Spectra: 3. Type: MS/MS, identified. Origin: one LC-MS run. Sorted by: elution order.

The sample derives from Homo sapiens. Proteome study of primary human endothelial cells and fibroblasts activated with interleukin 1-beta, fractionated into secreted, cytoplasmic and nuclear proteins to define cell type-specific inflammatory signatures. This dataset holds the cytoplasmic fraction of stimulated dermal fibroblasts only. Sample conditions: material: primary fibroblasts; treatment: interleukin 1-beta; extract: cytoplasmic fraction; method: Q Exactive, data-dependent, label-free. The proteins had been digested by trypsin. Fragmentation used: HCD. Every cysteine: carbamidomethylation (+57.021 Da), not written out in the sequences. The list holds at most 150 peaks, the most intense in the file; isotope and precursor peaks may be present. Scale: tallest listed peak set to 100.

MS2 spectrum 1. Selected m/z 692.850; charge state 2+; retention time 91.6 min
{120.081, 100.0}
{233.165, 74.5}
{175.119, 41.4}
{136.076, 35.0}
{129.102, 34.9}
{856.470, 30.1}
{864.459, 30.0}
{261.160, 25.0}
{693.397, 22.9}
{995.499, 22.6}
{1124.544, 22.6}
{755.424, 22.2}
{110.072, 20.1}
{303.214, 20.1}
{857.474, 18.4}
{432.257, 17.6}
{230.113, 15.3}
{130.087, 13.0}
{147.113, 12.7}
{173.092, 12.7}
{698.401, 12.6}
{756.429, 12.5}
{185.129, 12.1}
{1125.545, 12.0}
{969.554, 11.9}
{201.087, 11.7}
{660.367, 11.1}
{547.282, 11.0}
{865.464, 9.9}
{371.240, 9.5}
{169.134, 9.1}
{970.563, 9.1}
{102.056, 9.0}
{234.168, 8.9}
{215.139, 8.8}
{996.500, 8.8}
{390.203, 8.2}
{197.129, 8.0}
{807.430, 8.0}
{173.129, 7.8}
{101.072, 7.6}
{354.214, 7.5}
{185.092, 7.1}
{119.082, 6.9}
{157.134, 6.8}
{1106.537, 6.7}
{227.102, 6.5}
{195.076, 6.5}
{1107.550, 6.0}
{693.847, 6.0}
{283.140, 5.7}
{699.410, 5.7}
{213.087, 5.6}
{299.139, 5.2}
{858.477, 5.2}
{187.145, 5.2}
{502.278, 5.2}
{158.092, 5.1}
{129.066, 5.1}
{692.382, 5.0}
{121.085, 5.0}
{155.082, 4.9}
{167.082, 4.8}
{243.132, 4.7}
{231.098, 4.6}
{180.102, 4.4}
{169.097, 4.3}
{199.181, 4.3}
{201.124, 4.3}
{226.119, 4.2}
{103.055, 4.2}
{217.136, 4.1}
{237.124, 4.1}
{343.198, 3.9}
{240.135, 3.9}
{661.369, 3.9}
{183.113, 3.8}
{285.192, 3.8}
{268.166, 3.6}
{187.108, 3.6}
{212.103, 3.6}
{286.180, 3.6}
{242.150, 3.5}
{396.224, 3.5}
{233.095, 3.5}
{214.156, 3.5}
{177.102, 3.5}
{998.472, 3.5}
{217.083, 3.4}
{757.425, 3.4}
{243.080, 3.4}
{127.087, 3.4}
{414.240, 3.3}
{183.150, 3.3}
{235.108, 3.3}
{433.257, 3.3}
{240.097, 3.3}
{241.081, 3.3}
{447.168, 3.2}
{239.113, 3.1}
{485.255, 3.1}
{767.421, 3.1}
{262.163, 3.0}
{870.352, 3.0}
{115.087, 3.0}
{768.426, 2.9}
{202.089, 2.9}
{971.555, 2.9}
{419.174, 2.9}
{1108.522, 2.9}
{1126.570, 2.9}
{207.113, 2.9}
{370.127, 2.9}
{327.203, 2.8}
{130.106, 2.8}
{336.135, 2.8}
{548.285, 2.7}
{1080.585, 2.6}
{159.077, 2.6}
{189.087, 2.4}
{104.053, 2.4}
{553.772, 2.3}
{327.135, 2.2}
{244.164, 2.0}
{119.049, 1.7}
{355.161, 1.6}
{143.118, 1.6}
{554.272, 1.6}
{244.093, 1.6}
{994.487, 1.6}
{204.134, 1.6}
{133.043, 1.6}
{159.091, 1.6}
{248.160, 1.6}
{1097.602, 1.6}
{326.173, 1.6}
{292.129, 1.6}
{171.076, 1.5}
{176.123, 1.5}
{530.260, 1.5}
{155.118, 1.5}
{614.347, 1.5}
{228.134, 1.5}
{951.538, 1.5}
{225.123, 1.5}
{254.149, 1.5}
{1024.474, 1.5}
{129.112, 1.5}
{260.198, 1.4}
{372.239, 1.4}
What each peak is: 102.056 -> E immonium, 104.053 -> M immonium, 120.081 -> F immonium, 121.085 -> F immonium isotope, 129.112 -> R immonium, 158.092 -> y1-NH3, 175.119 -> y1, 176.123 -> y1 isotope, 215.139 -> internal IE-CO, 225.123 -> internal IE-H2O, 233.165 -> a2, 234.168 -> a2 isotope, 243.132 -> internal IE, 261.160 -> b2, 262.163 -> b2 isotope, 303.214 -> y2, 390.203 -> b3, 432.257 -> y3, 433.257 -> y3 isotope, 530.260 -> y4-NH3, 547.282 -> y4, 548.285 -> y4 isotope, 553.772 -> y9-H2O++, 554.272 -> y9-H2O++ isotope, 660.367 -> y5, 661.369 -> y5 isotope, 807.430 -> y6, 864.459 -> y7, 865.464 -> y7 isotope, 995.499 -> y8, 996.500 -> y8 isotope, 1106.537 -> y9-H2O, 1107.550 -> y9-H2O isotope, 1124.544 -> y9, 1125.545 -> y9 isotope
Top hit: FIEMGFIDEKR
Confidence in the match: very strong, 99%
Bonds covered: 9 of 10; Source protein: Prolyl endopeptidase FAP (FAP, Q12884)

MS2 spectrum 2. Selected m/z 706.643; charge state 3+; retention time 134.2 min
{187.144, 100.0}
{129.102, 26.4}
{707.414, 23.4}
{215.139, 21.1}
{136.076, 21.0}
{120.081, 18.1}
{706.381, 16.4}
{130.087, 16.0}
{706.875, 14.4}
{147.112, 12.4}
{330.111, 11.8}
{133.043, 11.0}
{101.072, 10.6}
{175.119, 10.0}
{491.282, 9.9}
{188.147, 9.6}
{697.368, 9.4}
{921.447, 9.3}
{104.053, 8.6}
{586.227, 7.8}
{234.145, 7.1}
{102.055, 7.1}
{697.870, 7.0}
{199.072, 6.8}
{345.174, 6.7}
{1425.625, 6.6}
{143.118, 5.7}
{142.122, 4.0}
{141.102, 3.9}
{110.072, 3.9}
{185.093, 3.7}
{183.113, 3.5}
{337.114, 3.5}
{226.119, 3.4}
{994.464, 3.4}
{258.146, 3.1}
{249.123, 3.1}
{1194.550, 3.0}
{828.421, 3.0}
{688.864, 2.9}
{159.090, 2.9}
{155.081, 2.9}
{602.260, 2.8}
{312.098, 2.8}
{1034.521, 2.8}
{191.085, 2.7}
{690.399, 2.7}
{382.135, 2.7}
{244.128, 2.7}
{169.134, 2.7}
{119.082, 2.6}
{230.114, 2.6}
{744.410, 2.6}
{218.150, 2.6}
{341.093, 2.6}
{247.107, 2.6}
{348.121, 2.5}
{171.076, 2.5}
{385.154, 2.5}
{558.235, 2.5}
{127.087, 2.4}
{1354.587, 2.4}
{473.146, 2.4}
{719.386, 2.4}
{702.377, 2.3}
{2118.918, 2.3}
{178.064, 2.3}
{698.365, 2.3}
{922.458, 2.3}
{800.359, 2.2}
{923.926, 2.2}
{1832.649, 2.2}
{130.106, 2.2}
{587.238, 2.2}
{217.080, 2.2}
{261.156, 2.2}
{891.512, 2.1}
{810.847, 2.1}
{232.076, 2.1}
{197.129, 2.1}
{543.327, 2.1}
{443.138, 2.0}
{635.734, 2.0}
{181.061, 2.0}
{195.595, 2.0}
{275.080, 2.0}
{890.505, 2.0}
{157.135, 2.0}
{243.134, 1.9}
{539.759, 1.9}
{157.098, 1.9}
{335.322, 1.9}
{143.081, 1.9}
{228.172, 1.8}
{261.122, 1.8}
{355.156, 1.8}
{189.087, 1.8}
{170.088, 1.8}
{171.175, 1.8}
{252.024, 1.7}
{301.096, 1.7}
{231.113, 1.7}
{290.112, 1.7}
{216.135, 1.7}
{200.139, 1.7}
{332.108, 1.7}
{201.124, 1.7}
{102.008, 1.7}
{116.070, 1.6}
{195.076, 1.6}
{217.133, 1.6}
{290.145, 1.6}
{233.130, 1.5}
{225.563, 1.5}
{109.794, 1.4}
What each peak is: 102.055 -> E immonium, 104.053 -> M immonium, 129.102 -> y1-H2O, 130.087 -> y1-NH3, 130.106 -> y1-H2O isotope, 133.043 -> C(cam) immonium, 147.112 -> y1, 183.113 -> internal LS-H2O, 187.144 -> a2, 188.147 -> a2 isotope, 189.087 -> internal ES-CO, 197.129 -> b2-H2O, 199.072 -> internal ES-H2O, 201.124 -> internal LS, 215.139 -> b2, 216.135 -> y2-H2O, 217.080 -> internal ES, 234.145 -> y2, 243.134 -> internal LE, 330.111 -> internal ESM-H2O, 332.108 -> internal SDE, 345.174 -> y3-H2O, 348.121 -> internal ESM, 491.282 -> y4, 702.377 -> y6-NH3, 719.386 -> y6, 921.447 -> y8, 922.458 -> y8 isotope, 1034.521 -> y9, 1194.550 -> y10, 1354.587 -> y11, 1425.625 -> y12
Top hit: TLESMMACCLSDEVKESK
Confidence in the match: very strong, 99%
Bonds covered: 10 of 17; Source protein: Guanine nucleotide-binding protein subunit alpha-11 (GNA11, P29992)

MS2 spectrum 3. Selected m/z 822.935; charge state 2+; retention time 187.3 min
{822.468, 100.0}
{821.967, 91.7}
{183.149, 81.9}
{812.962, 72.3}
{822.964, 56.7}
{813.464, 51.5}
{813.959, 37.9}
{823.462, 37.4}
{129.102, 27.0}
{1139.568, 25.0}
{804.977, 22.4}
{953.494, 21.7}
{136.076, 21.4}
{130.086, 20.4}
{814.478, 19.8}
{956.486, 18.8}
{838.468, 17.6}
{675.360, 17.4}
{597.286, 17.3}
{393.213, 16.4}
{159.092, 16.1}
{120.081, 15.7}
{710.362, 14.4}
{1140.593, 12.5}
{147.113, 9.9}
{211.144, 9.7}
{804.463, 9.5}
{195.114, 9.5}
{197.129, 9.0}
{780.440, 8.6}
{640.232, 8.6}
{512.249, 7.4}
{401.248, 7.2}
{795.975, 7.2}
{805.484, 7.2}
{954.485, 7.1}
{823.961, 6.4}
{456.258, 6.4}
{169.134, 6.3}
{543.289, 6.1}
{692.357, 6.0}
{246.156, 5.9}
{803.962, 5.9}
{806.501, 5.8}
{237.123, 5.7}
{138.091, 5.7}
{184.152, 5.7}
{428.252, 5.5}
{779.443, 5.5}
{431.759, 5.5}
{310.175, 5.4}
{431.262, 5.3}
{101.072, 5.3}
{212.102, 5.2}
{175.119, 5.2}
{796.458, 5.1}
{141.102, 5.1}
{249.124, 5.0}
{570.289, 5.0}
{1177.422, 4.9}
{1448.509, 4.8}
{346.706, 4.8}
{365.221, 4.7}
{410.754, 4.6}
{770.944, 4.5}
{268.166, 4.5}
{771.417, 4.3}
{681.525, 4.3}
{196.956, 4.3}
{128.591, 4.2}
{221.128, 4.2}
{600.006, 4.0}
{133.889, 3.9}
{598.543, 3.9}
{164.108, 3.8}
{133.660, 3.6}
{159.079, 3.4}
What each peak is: 101.072 -> Q immonium, 129.102 -> y1-H2O, 130.086 -> y1-NH3, 136.076 -> Y immonium, 147.113 -> y1, 159.092 -> W immonium, 197.129 -> a2, 268.166 -> a3, 310.175 -> y2, 393.213 -> b4, 428.252 -> internal KLGE, 512.249 -> internal PIWD, 543.289 -> internal IWDK, 570.289 -> y9++, 597.286 -> y5, 675.360 -> y11++, 692.357 -> y6-H2O, 710.362 -> y6, 838.468 -> y7, 953.494 -> y8, 1139.568 -> y9
Top hit: (-17.03)-QLAPIWDKLGETYK
Confidence in the match: very strong, 99%
Bonds covered: 9 of 13; Source protein: Protein disulfide-isomerase (P4HB, P07237)